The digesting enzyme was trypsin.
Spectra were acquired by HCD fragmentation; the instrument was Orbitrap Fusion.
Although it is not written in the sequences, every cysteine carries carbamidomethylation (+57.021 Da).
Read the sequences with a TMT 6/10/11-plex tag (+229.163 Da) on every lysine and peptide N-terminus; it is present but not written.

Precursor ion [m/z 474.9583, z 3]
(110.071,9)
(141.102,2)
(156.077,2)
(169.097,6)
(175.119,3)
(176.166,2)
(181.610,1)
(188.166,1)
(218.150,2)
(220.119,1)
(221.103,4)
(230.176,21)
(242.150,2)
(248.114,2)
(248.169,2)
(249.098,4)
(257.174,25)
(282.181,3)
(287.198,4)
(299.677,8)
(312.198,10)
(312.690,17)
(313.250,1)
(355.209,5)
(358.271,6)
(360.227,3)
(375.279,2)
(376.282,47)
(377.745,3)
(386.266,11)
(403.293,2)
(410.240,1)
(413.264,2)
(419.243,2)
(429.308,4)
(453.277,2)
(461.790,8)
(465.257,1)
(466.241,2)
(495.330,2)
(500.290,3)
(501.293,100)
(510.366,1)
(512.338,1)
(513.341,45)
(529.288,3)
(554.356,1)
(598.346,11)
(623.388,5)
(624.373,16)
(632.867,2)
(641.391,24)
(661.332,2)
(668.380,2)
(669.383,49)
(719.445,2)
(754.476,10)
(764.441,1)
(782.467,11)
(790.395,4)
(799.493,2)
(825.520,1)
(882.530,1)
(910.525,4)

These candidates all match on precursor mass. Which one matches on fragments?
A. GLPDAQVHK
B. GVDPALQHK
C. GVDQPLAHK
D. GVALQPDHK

Answer: B

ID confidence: secure, 99%
Peak labels:
376.282,y1+
513.341,y2+
257.174,y2++
641.391,y3+
754.476,y4+
377.745,y4++
825.520,y5+
413.264,y5++
461.790,y6++
287.198,b1+
386.266,b2+
501.293,b3+
598.346,b4+
669.383,b5+
782.467,b6+
910.525,b7+
495.330,y2-H2O+
623.388,y3-H2O+
624.373,y3-NH3+
312.690,y3-NH3++
453.277,y6-NH3++
358.271,a2+
882.530,a7+
141.102,PA-CO internal
169.097,PA internal
242.150,LQ internal
282.181,PAL internal
410.240,PALQ internal
110.071,imm H